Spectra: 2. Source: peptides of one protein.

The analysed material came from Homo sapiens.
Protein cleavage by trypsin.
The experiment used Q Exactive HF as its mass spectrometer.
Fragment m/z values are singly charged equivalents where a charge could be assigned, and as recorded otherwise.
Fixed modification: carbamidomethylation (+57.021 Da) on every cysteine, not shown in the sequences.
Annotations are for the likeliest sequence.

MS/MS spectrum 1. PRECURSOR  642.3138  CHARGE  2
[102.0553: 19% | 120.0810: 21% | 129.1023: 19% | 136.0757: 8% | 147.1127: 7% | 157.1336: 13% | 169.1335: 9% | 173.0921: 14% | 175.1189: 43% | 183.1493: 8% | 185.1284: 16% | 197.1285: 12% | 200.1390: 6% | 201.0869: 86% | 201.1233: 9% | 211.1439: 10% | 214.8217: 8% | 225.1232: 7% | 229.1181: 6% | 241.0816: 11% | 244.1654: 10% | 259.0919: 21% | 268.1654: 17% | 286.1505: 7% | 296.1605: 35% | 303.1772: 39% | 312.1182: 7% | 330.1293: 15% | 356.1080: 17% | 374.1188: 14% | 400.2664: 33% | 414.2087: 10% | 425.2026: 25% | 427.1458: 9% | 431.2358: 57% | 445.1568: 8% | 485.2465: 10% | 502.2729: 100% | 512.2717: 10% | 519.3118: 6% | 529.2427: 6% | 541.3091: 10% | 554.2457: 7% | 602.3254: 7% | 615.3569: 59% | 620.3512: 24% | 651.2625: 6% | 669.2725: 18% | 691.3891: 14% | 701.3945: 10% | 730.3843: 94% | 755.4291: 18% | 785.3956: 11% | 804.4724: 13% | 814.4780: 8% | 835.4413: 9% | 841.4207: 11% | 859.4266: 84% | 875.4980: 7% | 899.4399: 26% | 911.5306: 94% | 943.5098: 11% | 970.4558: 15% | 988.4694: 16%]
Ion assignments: 175.12 = y1 | 303.18 = y2 | 431.24 = y3 | 502.27 = y4 | 615.36 = y5 | 730.38 = y6 | 859.43 = y7 | 988.47 = y8 | 225.12 = b2 | 296.16 = b3 | 425.20 = b4 | 554.25 = b5 | 669.27 = b6 | 286.15 = y2-NH3 | 414.21 = y3-NH3 | 485.25 = y4-NH3 | 841.42 = y7-H2O | 970.46 = y8-H2O | 651.26 = b6-H2O | 197.13 = a2 | 268.17 = a3 | 157.13 = int(LA-CO) | 173.09 = int(AE-CO) | 185.13 = int(LA) | 201.09 = int(AE) | 201.12 = int(DL-CO) | 229.12 = int(DL) | 241.08 = int(EE-H2O) | 259.09 = int(EE) | 312.12 = int(AEE-H2O) | 330.13 = int(AEE) | 356.11 = int(EED-H2O) | 374.12 = int(EED) | 445.16 = int(AEED) | 102.06 = imm. E
First choice: [-17.0265]-QLAEEDLAQQR
Confidence in the match: 99%

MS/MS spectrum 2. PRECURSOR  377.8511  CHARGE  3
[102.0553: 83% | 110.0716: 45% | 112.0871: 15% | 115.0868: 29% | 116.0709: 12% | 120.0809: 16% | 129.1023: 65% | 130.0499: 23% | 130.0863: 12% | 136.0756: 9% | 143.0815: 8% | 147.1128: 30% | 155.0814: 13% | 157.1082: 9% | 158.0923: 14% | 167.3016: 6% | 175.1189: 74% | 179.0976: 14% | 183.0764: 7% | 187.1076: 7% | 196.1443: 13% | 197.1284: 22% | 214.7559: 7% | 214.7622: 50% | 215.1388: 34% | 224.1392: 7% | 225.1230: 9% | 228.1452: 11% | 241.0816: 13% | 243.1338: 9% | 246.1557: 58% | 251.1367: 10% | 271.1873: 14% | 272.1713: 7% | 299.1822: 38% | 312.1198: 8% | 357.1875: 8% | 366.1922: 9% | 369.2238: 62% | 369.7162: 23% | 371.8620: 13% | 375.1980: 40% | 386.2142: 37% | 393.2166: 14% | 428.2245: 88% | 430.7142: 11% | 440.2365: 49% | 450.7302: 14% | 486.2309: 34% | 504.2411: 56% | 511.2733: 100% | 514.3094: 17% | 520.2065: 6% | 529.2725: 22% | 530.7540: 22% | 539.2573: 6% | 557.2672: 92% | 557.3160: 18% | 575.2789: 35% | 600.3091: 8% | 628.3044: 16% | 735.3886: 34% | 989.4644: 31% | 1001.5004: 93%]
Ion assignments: 175.12 = y1 | 246.16 = y2 | 375.20 = y3 | 504.24 = y4 | 575.28 = y5 | 228.15 = b2 | 299.18 = b3 | 428.22 = b4 | 557.27 = b5 | 628.30 = b6 | 157.11 = y1-H2O | 158.09 = y1-NH3 | 357.19 = y3-H2O | 179.10 = y3-H2O(2+) | 486.23 = y4-H2O | 539.26 = b5-H2O | 271.19 = a3 | 529.27 = a5 | 600.31 = a6 | 102.06 = imm. E | 112.09 = imm. R-NH3
First choice: RAAEEAEEAR
Confidence in the match: 99%

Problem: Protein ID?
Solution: Plectin (PLEC, Q15149).